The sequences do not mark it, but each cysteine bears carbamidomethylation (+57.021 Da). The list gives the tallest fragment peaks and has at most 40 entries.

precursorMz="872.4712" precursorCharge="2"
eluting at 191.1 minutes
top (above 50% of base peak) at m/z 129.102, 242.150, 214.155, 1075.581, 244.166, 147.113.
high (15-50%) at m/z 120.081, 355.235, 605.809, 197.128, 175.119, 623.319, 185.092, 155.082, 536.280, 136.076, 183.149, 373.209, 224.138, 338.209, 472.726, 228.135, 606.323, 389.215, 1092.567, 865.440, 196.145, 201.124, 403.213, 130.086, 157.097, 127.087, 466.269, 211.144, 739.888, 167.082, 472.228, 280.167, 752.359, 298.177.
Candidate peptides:
1. QLLQANPILESFGNAK selected as M+1 (90%)
Modified residues: none | Formula: C78H127N21O24 | Backbone bonds with an ion: 9 of 15 | Neutral mass: 1742.928 Da (M+1 peak) | Residues the ladder does not order: Q1-L2, Q4-N6, P7-I8, G13-A15
Peak labels: y1-H2O 129.102, b2 242.150, a2 214.155, y10 1075.581, y1 147.113, Imm-F 120.081, b3 355.235, y6 623.319, y5 536.280, internal-PI-CO 183.149, b2-H2O 224.138, b3-NH3 338.209, y4 389.215, y8 865.440, y2-NH3 201.124, y1-NH3 130.086, b4-NH3 466.269, internal-PI 211.144, y7 752.359

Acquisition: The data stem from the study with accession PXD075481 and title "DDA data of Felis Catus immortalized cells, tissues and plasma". This one is from Felis catus. The sample: material: brain tissue; health: healthy. Proteolytic enzyme: trypsin. Mass spectrometer: Q Exactive HF. Fragmentation method: HCD.